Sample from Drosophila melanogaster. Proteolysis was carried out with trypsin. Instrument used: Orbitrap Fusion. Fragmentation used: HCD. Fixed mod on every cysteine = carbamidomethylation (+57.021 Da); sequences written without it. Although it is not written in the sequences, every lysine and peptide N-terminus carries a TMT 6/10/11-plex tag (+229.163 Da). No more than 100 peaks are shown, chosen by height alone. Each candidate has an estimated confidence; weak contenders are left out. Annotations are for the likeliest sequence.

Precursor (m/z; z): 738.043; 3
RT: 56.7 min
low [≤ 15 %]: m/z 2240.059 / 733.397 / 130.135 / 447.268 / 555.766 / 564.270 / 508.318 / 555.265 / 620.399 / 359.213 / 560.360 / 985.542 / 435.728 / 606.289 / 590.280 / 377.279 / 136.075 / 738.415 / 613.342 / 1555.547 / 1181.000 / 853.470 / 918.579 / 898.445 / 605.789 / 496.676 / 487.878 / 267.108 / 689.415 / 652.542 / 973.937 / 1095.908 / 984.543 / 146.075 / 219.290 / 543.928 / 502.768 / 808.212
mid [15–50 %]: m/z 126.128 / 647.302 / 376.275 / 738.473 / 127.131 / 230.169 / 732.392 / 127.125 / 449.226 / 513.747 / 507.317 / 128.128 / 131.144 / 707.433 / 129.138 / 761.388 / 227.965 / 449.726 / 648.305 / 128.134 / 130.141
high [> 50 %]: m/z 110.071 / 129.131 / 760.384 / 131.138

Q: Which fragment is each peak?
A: [(110.07, "imm. H"), (126.13, "tag reporter"), (127.13, "tag reporter"), (127.13, "tag reporter"), (128.13, "tag reporter"), (128.13, "tag reporter"), (129.13, "tag reporter"), (129.14, "tag reporter"), (130.14, "tag reporter"), (130.14, "tag reporter"), (131.14, "tag reporter"), (131.14, "tag reporter"), (136.08, "imm. Y"), (230.17, "intact tag"), (267.11, "int HE"), (359.21, "b1"), (376.28, "y1"), (377.28, "y1+i"), (449.23, "b6²⁺"), (449.73, "b6²⁺+i"), (507.32, "y2"), (508.32, "y2+i"), (513.75, "b7²⁺"), (555.27, "b8-H2O²⁺"), (555.77, "b8-H2O²⁺+i"), (564.27, "b8²⁺"), (590.28, "b3"), (605.79, "b9-H2O²⁺"), (606.29, "b9-H2O²⁺+i"), (620.40, "y3"), (647.30, "b4"), (648.31, "b4+i"), (689.42, "y4-H2O"), (707.43, "y4"), (732.39, "a5"), (733.40, "a5+i"), (760.38, "b5"), (761.39, "b5+i"), (984.54, "y6")]

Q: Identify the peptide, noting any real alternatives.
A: EACGIHETTYNSIMK (99%)